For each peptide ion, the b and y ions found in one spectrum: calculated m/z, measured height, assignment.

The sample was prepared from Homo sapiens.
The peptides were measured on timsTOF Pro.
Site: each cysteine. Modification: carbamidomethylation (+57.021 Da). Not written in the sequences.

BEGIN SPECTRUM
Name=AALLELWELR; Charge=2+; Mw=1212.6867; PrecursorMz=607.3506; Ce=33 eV
256.166; 11.1 b3
288.203; 15.0 y2
369.250; 14.7 b4
417.246; 13.9 y3
498.292; 8.6 b5
603.325; 10.8 y4
716.409; 66.0 y5
797.456; 8.1 b7
845.452; 100.0 y6
958.536; 68.6 y7
1071.620; 9.7 y8
1142.657; 12.0 y9
END SPECTRUM

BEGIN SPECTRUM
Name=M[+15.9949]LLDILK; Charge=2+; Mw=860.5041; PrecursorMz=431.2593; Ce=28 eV
260.197; 70.4 y2
373.281; 50.3 y3
374.211; 5.9 b3
488.308; 46.1 y4
601.392; 100.0 y5
714.476; 43.2 y6
END SPECTRUM

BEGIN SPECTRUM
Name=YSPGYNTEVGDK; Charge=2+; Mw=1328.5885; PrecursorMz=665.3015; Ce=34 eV
251.103; 35.7 b2
262.140; 39.0 y2
319.161; 36.5 y3
405.177; 22.1 b4
418.230; 37.4 y4
547.272; 100.0 y5
648.320; 77.5 y6
762.363; 26.5 y7
925.426; 35.4 y8
982.448; 52.6 y9
1079.500; 31.3 y10
1166.532; 22.1 y11
END SPECTRUM

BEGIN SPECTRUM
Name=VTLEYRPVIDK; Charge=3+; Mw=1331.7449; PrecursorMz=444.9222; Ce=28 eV
201.123; 38.1 b2
262.140; 49.4 y2
375.224; 41.2 y3
445.758; 42.8 y7^2
510.280; 31.9 y8^2
566.822; 92.6 y9^2
571.345; 23.7 y5
617.346; 100.0 y10^2
727.446; 49.0 y6
762.414; 35.4 b6
859.467; 25.3 b7
890.509; 29.6 y7
1019.552; 49.8 y8
1132.636; 30.3 y9
END SPECTRUM

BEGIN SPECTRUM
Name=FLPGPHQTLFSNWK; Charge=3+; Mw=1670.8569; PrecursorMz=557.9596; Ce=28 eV
448.237; 37.3 y7^2
534.267; 52.9 y4
629.322; 47.1 y10^2
657.833; 36.0 y11^2
681.336; 38.2 y5
706.359; 100.0 y12^2
762.902; 48.0 y13^2
878.452; 35.5 b8
895.467; 12.0 y7
1023.526; 21.8 y8
END SPECTRUM

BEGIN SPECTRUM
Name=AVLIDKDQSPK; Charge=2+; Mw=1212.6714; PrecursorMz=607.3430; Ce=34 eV
284.197; 57.6 b3
459.256; 66.5 y4
574.283; 56.2 y5
702.378; 37.4 y6
755.430; 38.9 b7
817.405; 100.0 y7
930.489; 66.0 y8
970.520; 4.4 b9
1043.573; 44.3 y9
END SPECTRUM

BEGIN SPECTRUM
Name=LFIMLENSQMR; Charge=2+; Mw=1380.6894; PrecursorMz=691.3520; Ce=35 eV
261.160; 5.2 b2
374.244; 100.0 b3
521.250; 31.8 y4
618.368; 42.2 b5
635.293; 77.6 y5
747.411; 15.6 b6
764.336; 26.0 y6
861.454; 31.8 b7
877.420; 46.4 y7
1008.460; 79.2 y8
1121.544; 42.7 y9
1268.613; 25.0 y10
END SPECTRUM

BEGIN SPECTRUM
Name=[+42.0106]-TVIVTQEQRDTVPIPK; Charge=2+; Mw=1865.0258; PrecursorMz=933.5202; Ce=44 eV
356.218; 100.0 b3
454.302; 72.2 y4
553.371; 39.1 y5
769.445; 98.2 y7
813.435; 27.0 b7
1053.605; 57.4 y9
1097.595; 93.9 b9
1313.670; 34.8 b11
END SPECTRUM

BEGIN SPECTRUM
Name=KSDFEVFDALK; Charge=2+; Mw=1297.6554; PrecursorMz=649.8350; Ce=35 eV
692.398; 66.7 y6
706.341; 62.6 b6
853.409; 100.0 b7
968.509; 94.7 y8
1083.536; 36.0 y9
1170.568; 14.7 y10
END SPECTRUM